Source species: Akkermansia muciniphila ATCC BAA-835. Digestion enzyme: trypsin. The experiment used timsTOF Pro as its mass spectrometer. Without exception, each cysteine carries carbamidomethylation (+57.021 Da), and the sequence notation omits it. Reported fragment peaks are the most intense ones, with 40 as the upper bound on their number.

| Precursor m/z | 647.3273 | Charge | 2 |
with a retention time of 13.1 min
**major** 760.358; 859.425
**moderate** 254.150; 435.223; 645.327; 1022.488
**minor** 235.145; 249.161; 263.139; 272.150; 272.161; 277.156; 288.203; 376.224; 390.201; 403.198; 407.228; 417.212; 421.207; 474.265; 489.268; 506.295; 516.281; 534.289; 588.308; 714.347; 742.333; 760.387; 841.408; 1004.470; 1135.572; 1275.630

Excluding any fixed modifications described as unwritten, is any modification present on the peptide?
Yes, report deamidation on N6.

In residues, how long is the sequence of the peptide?
Number of residues: 12.

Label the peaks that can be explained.
288.203 y2 +IR, 474.265 y4 +AD, 588.308 y5 +N, 645.327 y6 +G, 760.358 y7 +N(+0.98), 859.425 y8 +V, 1022.488 y9 +Y, 1135.572 y10 +I, 272.161 b3 +GTI, 435.223 b4 +Y, 534.289 b5 +V, 841.408 y8-H2O, 421.207 y8-H2O++, 1004.470 y9-H2O, 254.150 b3-H2O, 417.212 b4-H2O, 516.281 b5-H2O, 407.228 a4, 506.295 a5, 235.145 int(YV-CO), 249.161 int(IY-CO), 263.139 int(YV), 277.156 int(IY), 376.224 int(IYV)

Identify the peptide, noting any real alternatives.
GTIYVN(+0.98)GNADIR
Reliability: near certain, 99%

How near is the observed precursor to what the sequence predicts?
theoretical_mz=647.3253; error=+3.1 ppm.

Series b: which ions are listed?
b3, b4 and b5.